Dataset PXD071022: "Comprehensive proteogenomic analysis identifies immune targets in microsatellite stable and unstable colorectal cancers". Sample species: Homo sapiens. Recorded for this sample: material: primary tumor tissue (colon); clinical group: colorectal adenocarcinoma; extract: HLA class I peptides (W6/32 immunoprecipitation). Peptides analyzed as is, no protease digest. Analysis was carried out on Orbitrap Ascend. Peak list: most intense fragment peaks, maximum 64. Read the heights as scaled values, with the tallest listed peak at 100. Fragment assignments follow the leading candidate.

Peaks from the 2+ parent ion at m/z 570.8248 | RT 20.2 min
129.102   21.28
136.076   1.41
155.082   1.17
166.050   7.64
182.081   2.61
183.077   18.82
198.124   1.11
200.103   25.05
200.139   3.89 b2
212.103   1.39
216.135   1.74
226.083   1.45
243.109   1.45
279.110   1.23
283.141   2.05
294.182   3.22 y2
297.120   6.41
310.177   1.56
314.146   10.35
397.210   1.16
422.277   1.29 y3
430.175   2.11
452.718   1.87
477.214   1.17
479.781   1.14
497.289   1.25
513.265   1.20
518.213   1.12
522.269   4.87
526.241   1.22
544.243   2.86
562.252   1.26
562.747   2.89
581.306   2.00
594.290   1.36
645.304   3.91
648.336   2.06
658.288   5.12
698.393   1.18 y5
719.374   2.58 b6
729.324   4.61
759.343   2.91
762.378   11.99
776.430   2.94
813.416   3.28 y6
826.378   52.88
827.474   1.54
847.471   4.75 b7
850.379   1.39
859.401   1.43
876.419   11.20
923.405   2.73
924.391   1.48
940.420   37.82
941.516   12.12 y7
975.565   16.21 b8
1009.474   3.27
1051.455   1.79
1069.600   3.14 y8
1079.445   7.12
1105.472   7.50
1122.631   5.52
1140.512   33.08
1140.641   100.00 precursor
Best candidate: AKKDFEKKF
Confidence in the match: 0.90
Also possible: none
PTMs: none; Precursor error: +1.0 ppm; Bond coverage: 7 of 8; Protein match: Protein mono-ADP-ribosyltransferase PARP3 (PARP3, Q9Y6F1); Protein positions: 121-129; Neutral mass: 1139.635 Da; Order not fixed by the main ion series: F5-E6
Another precursor seems to contribute: AQNPANM[+15.9949]SKY (2+, m/z 570.26): 182.081 (y1); 200.103 (b2); 310.177 (y2); 314.146 (b3); 397.210 (y3); 544.243 (y4); 658.288 (y5); 729.324 (y6); 826.378 (y7); 940.420 (y8)